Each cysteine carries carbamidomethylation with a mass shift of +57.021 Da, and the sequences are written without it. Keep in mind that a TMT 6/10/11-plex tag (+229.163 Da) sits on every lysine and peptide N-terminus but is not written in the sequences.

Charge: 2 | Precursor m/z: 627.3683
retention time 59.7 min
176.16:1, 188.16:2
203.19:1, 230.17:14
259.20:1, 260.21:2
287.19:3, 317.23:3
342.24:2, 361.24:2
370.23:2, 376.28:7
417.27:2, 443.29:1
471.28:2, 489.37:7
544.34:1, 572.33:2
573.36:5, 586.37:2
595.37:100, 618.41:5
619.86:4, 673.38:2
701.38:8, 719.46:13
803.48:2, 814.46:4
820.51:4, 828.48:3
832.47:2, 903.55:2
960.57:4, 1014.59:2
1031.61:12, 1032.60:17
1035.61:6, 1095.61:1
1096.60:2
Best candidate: GM(+15.99)TTELK
Certainty: secure
Other possibilities: none
PTMs: oxidation on M2
Chemical formula: C48[13C]8H98N10[15N]2O17S
Monoisotopic mass: 1252.7103 Da
Mass error: +9.4 ppm
Share of listed intensity explained: 69%
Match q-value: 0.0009
Protein's organism: Desulfitobacterium hafniense
Order taken from the database: none
Peak labels:
tag ion	230.17
a1	259.20
b1	287.19
b2-CH4SO	370.23
y1	376.28
b3-CH4SO	471.28
y2	489.37
b4-CH4SO	572.33
prec-CH4SO 2+	595.37
y3	618.41
b5-CH4SO	701.38
y4	719.46
y5-NH3	803.48
b6-CH4SO	814.46
y5	820.51
y6-CH4SO	903.55

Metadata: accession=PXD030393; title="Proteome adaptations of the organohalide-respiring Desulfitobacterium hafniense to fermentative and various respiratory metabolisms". Sample organism: Desulfitobacterium hafniense DCB-2. Experimental condition: strain: DCB-2; material: cells; extract: OFF-Gel peptide fraction; fraction: 05. Proteolytic enzyme: trypsin. Instrument: Orbitrap Fusion Lumos; fragmentation: HCD.